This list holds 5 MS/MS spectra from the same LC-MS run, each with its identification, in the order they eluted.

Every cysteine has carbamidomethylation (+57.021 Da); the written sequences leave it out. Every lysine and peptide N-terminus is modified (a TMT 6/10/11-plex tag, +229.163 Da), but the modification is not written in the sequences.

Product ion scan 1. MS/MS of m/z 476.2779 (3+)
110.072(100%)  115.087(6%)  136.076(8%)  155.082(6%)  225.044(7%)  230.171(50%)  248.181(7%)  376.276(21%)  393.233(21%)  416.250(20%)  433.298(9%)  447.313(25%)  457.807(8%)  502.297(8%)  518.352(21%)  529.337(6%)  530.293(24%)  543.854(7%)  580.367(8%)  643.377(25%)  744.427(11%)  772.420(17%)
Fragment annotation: {"376.276": "y1", "447.313": "y2", "518.352": "y3", "416.250": "b1", "529.337": "b2", "643.377": "b3", "772.420": "b4", "744.427": "a4", "110.072": "imm H", "230.171": "tag ion"}
Proposed peptide: WLNEHAAK
Estimated probability: 99%
Modified residues: only the fixed ones; Precursor error: -1.1 ppm; Backbone bonds with an ion: 7 of 7; Order not fixed by the main ion series: none

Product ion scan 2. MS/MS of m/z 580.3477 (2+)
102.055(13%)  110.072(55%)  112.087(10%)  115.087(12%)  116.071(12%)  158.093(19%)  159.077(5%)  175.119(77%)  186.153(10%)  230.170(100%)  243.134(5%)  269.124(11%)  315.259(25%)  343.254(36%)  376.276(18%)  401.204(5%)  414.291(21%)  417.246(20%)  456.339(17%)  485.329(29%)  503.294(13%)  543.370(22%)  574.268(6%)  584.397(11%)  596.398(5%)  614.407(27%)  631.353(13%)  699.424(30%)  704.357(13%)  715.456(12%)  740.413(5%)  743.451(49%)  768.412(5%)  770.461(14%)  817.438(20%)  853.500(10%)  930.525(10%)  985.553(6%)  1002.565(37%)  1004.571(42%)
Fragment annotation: {"175.119": "y1", "417.246": "y3", "704.357": "y6", "817.438": "y7", "343.254": "b1", "456.339": "b2", "543.370": "b3", "614.407": "b4", "743.451": "b5", "158.093": "y1-17", "596.398": "b4-18", "315.259": "a1", "715.456": "a5", "401.204": "LSAE internal", "102.055": "imm E", "112.087": "imm R-17", "230.170": "tag ion"}
Proposed peptide: LLSAEIER
Estimated probability: 99%
Modified residues: only the fixed ones; Precursor error: -0.2 ppm; Backbone bonds with an ion: 6 of 7; Order not fixed by the main ion series: I6-E7

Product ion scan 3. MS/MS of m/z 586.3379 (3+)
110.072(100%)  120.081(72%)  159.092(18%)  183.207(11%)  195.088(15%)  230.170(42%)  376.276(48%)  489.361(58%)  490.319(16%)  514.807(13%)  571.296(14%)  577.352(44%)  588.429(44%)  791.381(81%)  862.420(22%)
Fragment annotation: {"376.276": "y1", "489.361": "y2", "588.429": "y3", "791.381": "b5", "862.420": "b6", "195.088": "GH internal", "110.072": "imm H", "230.170": "tag ion"}
Proposed peptide: MSVEDAIGHVLK
Estimated probability: 90%
Modified residues: only the fixed ones; Precursor error: -2.3 ppm; Backbone bonds with an ion: 5 of 11; Order not fixed by the main ion series: M1-D5, I7-H9

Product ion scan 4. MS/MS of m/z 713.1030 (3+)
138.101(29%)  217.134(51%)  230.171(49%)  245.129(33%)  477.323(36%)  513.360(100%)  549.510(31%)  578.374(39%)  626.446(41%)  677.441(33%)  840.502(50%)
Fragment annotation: {"477.323": "y2", "578.374": "y3", "677.441": "y4", "840.502": "y5", "513.360": "b3", "626.446": "b4", "217.134": "PF-28 internal", "245.129": "PF internal", "230.171": "tag ion"}
Proposed peptide: GIIIQSVLPFYVTTK
Estimated probability: 90%
Modified residues: only the fixed ones; Precursor error: -4.3 ppm; Backbone bonds with an ion: 6 of 14; Order not fixed by the main ion series: G1-I3, Q5-F10, T14-K15

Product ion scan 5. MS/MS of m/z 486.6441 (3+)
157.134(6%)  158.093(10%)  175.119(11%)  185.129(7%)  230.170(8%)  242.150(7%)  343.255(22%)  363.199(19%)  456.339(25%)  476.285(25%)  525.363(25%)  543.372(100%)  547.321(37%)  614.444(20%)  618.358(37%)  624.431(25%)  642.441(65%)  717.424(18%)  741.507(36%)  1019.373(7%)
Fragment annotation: {"175.119": "y1", "363.199": "y3", "476.285": "y4", "547.321": "y5", "618.358": "y6", "717.424": "y7", "343.255": "b1", "456.339": "b2", "543.372": "b3", "642.441": "b4", "741.507": "b5", "158.093": "y1-17", "525.363": "b3-18", "624.431": "b4-18", "614.444": "a4", "157.134": "AL-28 internal", "185.129": "AL internal", "242.150": "VAA internal", "230.170": "tag ion"}
Proposed peptide: LLSVVVAALTSR
Estimated probability: 99%
Modified residues: only the fixed ones; Precursor error: -5.2 ppm; Backbone bonds with an ion: 10 of 11; Order not fixed by the main ion series: T10-S11

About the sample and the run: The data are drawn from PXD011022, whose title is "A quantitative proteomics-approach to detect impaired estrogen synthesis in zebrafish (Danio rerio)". The sample analysed here came from Danio rerio. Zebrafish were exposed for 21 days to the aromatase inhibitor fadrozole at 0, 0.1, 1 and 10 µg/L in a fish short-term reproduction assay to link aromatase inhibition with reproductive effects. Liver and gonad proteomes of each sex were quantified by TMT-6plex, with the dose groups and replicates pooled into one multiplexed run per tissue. Conditions of this sample: material: testis; time: 21 days exposure. Enzyme used for proteolysis: trypsin. These spectra were measured on Q Exactive.